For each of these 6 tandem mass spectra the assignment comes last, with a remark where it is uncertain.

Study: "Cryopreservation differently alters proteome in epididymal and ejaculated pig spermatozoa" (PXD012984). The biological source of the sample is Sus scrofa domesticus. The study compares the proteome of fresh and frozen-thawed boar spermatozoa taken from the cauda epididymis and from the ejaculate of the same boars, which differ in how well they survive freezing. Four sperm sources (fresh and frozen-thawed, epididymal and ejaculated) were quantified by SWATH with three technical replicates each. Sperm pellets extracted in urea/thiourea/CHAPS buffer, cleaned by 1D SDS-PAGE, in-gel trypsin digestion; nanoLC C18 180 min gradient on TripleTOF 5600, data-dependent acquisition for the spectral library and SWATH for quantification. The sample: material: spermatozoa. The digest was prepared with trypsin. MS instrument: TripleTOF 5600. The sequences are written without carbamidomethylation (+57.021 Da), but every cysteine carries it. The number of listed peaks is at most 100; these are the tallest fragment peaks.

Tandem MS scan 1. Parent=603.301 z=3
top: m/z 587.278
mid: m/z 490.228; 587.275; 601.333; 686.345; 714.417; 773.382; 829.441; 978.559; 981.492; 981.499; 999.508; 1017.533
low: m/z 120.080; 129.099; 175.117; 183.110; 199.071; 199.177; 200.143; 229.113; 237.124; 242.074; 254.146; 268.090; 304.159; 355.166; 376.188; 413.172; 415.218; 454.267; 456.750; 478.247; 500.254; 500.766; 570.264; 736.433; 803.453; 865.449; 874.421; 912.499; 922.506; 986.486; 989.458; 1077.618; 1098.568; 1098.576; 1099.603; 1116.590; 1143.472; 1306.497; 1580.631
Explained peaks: y5 587.278, y4 490.228, y14^2 773.382, y9 989.458, y2 304.159, b10-H2O 1116.590, y1 175.117
Match: VYTNDILAMLSPEGER (confidence 0.35); or other (confidence 0.65)

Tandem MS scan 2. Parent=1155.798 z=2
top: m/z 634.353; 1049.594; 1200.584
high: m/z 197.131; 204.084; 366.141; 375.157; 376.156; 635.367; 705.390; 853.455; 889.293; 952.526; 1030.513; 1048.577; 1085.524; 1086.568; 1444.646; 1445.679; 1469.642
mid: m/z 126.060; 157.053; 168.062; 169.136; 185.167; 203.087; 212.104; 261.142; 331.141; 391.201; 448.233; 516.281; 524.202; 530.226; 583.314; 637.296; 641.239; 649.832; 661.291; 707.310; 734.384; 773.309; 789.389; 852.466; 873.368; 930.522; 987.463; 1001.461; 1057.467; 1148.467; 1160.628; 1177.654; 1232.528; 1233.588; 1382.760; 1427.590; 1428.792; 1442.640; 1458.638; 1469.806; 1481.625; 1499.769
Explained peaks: nothing assigned
Match: no peptide assigned

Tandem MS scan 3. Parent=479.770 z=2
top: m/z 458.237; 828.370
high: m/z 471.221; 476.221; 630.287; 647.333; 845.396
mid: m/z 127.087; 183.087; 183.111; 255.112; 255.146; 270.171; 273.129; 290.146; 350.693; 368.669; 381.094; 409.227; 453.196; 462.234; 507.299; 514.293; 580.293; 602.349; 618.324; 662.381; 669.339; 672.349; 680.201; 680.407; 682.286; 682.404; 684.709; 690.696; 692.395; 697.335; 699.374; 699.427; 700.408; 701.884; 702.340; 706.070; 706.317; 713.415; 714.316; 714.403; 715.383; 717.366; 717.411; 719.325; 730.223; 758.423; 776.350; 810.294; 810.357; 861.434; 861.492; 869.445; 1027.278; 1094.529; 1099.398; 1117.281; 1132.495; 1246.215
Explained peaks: nothing assigned
Match: none found

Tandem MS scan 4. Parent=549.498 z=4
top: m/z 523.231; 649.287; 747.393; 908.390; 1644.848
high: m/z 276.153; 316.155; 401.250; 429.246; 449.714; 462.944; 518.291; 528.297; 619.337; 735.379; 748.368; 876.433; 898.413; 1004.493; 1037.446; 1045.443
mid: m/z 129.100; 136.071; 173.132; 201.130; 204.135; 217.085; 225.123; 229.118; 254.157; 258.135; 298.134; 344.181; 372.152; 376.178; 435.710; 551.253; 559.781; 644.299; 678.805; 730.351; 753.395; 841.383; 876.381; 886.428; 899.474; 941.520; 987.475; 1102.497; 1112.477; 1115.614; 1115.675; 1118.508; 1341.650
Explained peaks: nothing assigned
Match: unknown

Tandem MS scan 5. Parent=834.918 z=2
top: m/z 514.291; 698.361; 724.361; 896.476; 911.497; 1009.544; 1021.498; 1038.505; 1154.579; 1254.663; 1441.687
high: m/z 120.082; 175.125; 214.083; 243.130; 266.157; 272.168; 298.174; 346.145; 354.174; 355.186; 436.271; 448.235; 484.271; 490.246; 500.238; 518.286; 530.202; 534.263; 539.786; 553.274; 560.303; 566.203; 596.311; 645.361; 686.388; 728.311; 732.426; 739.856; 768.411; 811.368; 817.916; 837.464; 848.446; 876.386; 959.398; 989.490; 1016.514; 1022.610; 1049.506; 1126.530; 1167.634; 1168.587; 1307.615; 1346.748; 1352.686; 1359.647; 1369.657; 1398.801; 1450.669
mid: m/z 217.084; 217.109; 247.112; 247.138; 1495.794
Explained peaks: nothing assigned
Match: not identified

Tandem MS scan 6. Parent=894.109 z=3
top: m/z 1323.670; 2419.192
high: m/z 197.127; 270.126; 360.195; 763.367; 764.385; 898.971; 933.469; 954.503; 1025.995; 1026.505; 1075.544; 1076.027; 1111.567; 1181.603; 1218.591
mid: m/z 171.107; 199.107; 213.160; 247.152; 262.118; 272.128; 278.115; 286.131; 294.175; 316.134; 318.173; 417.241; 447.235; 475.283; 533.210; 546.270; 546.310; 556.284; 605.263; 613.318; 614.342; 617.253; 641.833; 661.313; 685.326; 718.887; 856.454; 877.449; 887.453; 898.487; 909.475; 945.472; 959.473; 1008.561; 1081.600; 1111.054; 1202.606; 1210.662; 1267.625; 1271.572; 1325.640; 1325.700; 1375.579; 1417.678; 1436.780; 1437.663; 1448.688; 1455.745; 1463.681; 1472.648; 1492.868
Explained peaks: nothing assigned
Match: none found